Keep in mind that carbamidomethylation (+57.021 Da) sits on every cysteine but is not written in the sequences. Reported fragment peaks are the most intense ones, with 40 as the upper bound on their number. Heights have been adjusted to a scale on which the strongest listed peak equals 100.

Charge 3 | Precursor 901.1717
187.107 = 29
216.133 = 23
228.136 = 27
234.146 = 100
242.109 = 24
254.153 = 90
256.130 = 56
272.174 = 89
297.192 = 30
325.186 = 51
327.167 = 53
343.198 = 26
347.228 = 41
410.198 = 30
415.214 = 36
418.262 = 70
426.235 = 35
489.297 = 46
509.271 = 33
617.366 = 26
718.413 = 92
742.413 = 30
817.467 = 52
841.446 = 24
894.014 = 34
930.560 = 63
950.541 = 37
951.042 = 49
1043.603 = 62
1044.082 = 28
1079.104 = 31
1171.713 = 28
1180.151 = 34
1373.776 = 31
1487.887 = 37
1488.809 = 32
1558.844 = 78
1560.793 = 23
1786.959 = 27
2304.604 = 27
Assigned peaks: 187.107 is int. SV, 216.133 is y2-H2O, 234.146 is y2, 254.153 is b3-H2O, 325.186 is b4-H2O, 343.198 is b4, 347.228 is y3, 415.214 is int. SVLD, 418.262 is y4, 426.235 is b5-H2O, 489.297 is y5, 617.366 is y6, 718.413 is y7, 817.467 is y8, 894.014 is y17²⁺, 930.560 is y9, 950.541 is y18²⁺, 951.042 is y18²⁺ 13C, 1043.603 is y20²⁺, 1079.104 is y21²⁺, 1180.151 is y23²⁺, 1373.776 is y13, 1786.959 is y17
Top candidate: VATATTASVLDIANSDKLLVTQAAISK
Posterior probability: 99%
Mods: none | Elemental formula: C117H205N31O41 | Intensity explained: 63% | Bond coverage: 14 of 26 | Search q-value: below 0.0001 | Protein match: Large ribosomal subunit protein uL4 (rplD, Q04MN5) | Residues: 175-201 | Taxon: Streptococcus pneumoniae | Measured neutral mass: 2700.493 Da

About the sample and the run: Organisms in this study: Streptococcus pneumoniae TIGR4 and Streptococcus pneumoniae D39. Sample conditions: strain: TIGR4; genotype: wild type; material: cell lysate; extract: size-exclusion fractions 4-5, >10 kDa, SDS-PAGE band. Cleavage enzyme: trypsin. MS instrument: Q Exactive HF.